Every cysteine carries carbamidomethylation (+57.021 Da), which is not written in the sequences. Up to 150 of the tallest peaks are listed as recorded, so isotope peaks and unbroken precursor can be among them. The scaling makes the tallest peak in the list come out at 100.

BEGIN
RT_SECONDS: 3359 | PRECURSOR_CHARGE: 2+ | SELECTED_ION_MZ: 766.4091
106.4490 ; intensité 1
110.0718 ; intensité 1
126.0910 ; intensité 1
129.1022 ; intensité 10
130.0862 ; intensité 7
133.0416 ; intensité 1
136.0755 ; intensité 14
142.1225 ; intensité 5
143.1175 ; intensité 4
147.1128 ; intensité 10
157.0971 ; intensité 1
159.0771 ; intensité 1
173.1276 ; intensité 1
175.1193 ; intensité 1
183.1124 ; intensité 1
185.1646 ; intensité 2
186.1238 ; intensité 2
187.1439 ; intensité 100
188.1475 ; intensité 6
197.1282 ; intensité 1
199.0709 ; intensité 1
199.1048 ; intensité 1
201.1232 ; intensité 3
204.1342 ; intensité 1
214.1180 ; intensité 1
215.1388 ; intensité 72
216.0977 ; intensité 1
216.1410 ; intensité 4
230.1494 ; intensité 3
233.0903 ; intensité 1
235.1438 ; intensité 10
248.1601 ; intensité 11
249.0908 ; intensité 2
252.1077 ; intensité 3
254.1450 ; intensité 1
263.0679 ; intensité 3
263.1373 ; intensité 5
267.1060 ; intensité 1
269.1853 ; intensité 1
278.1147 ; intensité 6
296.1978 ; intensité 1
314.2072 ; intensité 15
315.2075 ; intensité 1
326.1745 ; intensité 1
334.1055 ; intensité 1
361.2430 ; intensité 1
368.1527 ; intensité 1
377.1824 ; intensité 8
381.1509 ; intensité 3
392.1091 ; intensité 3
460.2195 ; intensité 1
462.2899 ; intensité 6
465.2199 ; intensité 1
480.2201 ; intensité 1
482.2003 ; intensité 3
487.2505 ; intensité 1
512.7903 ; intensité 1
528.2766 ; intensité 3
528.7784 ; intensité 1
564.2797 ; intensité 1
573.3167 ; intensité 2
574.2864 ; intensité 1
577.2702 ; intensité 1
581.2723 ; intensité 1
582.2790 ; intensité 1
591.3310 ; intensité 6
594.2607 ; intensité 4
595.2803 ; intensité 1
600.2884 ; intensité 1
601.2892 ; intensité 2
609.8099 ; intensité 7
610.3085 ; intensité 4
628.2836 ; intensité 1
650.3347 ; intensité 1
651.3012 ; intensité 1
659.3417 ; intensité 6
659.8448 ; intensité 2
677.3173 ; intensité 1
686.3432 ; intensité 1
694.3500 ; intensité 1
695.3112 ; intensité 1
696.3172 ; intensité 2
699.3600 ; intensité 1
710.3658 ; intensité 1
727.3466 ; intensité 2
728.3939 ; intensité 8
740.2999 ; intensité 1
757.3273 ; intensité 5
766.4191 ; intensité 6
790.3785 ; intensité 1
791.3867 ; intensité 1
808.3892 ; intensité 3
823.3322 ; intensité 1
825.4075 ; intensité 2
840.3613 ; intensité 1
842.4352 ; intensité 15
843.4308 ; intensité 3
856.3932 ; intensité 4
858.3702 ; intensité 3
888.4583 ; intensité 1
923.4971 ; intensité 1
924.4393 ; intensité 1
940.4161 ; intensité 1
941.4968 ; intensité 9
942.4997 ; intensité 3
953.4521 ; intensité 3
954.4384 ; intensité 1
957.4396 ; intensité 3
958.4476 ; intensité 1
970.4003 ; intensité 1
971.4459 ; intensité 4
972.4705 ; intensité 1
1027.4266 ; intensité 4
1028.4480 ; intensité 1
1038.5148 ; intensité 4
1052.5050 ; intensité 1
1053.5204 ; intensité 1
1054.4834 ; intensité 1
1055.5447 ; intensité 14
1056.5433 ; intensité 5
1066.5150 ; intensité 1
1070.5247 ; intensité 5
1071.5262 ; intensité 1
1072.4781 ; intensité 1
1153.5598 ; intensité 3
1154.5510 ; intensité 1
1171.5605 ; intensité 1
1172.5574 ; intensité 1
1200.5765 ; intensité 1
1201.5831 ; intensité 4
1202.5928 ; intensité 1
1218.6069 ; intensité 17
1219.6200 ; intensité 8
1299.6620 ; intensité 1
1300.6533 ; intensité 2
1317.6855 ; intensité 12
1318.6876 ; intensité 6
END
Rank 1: TIVYNVNHETLTK (prob. 99%)
Molecular formula: C68H110N18O22; Explained intensity: 77%; Backbone bonds with an ion: 9 of 12
Peak annotations: 110.0718 [imm. H] | 129.1022 [y1-18] | 130.0862 [y1-17] | 136.0755 [imm. Y] | 147.1128 [y1] | 186.1238 [internal NV-28] | 187.1439 [a2] | 188.1475 [a2 13C] | 197.1282 [b2-18] | 214.1180 [internal NV] | 215.1388 [b2] | 216.1410 [b2 13C] | 230.1494 [y2-18] | 235.1438 [internal VY-28] | 248.1601 [y2] | 252.1077 [internal NH] | 263.1373 [internal VY] | 267.1060 [internal HE] | 278.1147 [internal YN] | 296.1978 [b3-18] | 314.2072 [b3] | 315.2075 [b3 13C] | 361.2430 [y3] | 368.1527 [internal HET] | 377.1824 [internal VYN] | 381.1509 [internal NHE] | 462.2899 [y4] | 465.2199 [internal NVNH] | 480.2201 [internal VNHE] | 482.2003 [internal NHET] | 528.2766 [y9^2] | 528.7784 [y9^2 13C] | 574.2864 [b5-17] | 601.2892 [y10-17^2] | 609.8099 [y10^2] | 610.3085 [y10^2 13C] | 650.3347 [y11-18^2] | 659.3417 [y11^2] | 659.8448 [y11^2 13C] | 728.3939 [y6] | 766.4191 [prec^2] | 825.4075 [y7-17] | 842.4352 [y7] | 843.4308 [y7 13C] | 1038.5148 [y9-17] | 1052.5050 [b9-18] | 1053.5204 [b9-18 13C] | 1055.5447 [y9] | 1056.5433 [y9 13C] | 1070.5247 [b9] | 1071.5262 [b9 13C] | 1153.5598 [b10-18] | 1154.5510 [b10-18 13C] | 1171.5605 [b10] | 1172.5574 [b10 13C] | 1201.5831 [y10-17] | 1202.5928 [y10-17 13C] | 1218.6069 [y10] | 1219.6200 [y10 13C] | 1299.6620 [y11-18] | 1300.6533 [y11-17] | 1317.6855 [y11] | 1318.6876 [y11 13C]

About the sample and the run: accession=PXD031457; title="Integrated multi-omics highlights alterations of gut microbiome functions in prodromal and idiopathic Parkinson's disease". Recorded for this sample: organism: human gut metagenome; material: feces. Protease used: trypsin. Measured on Q Exactive HF.